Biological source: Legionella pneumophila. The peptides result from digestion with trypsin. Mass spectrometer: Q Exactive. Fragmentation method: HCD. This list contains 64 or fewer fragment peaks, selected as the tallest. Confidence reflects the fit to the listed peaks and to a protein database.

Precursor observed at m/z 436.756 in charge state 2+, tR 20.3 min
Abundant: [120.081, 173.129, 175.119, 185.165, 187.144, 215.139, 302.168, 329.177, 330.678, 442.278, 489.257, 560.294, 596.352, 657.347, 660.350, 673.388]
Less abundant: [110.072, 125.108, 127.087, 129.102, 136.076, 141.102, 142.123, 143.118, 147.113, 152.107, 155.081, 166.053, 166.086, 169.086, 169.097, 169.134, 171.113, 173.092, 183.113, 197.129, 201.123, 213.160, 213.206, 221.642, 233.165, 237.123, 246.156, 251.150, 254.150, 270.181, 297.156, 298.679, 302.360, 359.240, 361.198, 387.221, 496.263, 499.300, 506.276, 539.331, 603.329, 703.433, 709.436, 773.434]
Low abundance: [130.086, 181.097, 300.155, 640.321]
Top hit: VLGPM[Oxidation]LAR, probability 99%
Intensity explained: 37%; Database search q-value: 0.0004; Protein: UDP-N-acetylglucosamine 1-carboxyvinyltransferase (murA, Q5ZX85); Position in protein: 98-105; Specificity: one end was not made by the enzyme
Ion assignments: y1 = 175.119 | y2 = 246.156 | y3 = 359.240 | y4 = 506.276 | y5 = 603.329 | y5^2 = 302.168 | y6 = 660.350 | y6^2 = 330.678 | y7 = 773.434 | y7^2 = 387.221 | b2 = 213.160 | b3 = 270.181 | y4-CH4SO = 442.278 | y5-CH4SO = 539.331 | y6-CH4SO = 596.352 | y6-CH4SO^2 = 298.679 | y7-CH4SO = 709.436 | b5-H2O = 496.263 | a2 = 185.165